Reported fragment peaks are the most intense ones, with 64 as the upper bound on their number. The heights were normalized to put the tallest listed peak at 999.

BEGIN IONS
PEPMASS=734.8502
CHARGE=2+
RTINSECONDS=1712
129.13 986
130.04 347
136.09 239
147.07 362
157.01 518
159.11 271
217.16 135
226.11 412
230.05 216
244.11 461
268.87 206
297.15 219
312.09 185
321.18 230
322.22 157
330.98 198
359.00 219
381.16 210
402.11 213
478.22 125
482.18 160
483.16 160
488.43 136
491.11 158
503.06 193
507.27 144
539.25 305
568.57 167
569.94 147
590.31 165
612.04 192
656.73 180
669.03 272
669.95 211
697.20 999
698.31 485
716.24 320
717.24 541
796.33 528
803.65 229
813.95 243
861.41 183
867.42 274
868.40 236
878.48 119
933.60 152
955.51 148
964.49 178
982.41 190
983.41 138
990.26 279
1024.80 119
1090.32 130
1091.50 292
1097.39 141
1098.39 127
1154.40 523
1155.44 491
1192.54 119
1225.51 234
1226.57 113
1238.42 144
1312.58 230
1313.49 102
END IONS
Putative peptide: GVSAGDDAVGTGTSFK
Reliability: 99%
Elemental formula: C61H97N17O25; Matched intensity: 47%; Bonds covered: 12 of 15; Precursor neutral mass: 1467.686 Da; Stretches of unproven order: G1-V2, G10-T11, S14-F15
Labelled peaks: y(1) (147.07), y(3) (381.16), y(4) (482.18), y(5) (539.25), y(7) (697.20), y(8) (796.33), y(9) (867.42), y(10) (982.41), y(11) (1097.39), y(12) (1154.40), y(13) (1225.51), y(14) (1312.58), y(14)(2+) (656.73), b(2) (157.01), b(3) (244.11), b(3)-H2O (226.11), b(4)-H2O (297.15), a(2) (129.13), y(7) M+1 (698.31), y(10) M+1 (983.41), y(13) M+1 (1226.57), y(14) M+1 (1313.49)

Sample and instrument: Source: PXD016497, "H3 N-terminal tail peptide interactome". The sample was taken from Xenopus laevis. Recorded for this sample: material: egg extract; extract: biotinylated H3.3 N-terminal tail peptide pull-down, streptavidin beads. Digestion was done with trypsin. Instrument: Orbitrap Fusion (fragmentation by HCD). Fragments were measured at unit resolution, so match them within 0.5 m/z.